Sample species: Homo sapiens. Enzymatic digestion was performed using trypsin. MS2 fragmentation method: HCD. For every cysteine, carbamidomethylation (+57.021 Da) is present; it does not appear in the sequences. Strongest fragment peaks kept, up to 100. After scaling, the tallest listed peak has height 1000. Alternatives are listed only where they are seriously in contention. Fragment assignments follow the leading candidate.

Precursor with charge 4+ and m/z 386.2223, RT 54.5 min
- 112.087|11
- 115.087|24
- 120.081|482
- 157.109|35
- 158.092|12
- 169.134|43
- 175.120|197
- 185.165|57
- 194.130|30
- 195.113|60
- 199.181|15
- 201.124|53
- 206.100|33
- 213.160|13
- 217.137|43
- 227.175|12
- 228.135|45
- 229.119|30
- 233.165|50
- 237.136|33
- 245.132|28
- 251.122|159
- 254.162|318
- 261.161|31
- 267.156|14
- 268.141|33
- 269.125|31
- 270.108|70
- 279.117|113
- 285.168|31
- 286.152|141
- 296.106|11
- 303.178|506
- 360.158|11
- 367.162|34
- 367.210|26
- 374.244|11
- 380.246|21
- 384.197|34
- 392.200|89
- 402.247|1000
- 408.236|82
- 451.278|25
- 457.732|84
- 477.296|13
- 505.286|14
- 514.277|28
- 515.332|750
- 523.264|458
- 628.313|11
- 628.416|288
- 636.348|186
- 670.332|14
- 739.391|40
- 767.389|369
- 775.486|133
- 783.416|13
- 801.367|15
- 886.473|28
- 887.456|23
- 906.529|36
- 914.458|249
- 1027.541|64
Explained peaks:
* 175.12 = y1
* 303.18 = y2
* 402.25 = y3
* 515.33 = y4
* 628.42 = y5
* 775.49 = y6
* 906.53 = y7
* 254.16 = b2
* 408.24 = b4
* 523.26 = b5
* 636.35 = b6
* 767.39 = b7
* 384.20 = b7^2
* 914.46 = b8
* 457.73 = b8^2
* 1027.54 = b9
* 514.28 = b9^2
* 157.11 = y1-18
* 158.09 = y1-17
* 285.17 = y2-18
* 286.15 = y2-17
* 237.14 = b2-17
* 739.39 = a7
* 185.17 = int(LV-28)
* 195.11 = int(PP)
* 199.18 = int(LL-28)
* 201.12 = int(DI-28)
* 213.16 = int(LV)
* 217.14 = int(IM-28)
* 227.18 = int(LL)
* 228.14 = int(VQ)
* 229.12 = int(DI)
* 233.17 = int(FL-28)
* 245.13 = int(IM)
* 251.12 = int(MF-28)
* 261.16 = int(FL)
* 270.11 = int(PGD)
* 279.12 = int(MF)
* 360.16 = int(DIM)
* 367.16 = int(PPGD)
* 374.24 = int(FLL)
* 392.20 = int(IMF)
* 505.29 = int(IMFL)
* 112.09 = immonium R-17
* 120.08 = immonium F
Call: RPPGDIMFLLVQR, confident
Modified residues: none; Formula: C70H116N20O17S; Theoretical neutral mass: 1540.8548 Da; Backbone bonds with an ion: 10 of 12; From protein: Ubiquitin carboxyl-terminal hydrolase 39 (USP39, Q53GS9); Residues: 264-276; Taxon: Homo sapiens; Precursor neutral mass: 1540.860 Da; Order taken from the database: R1-P2, P3-G4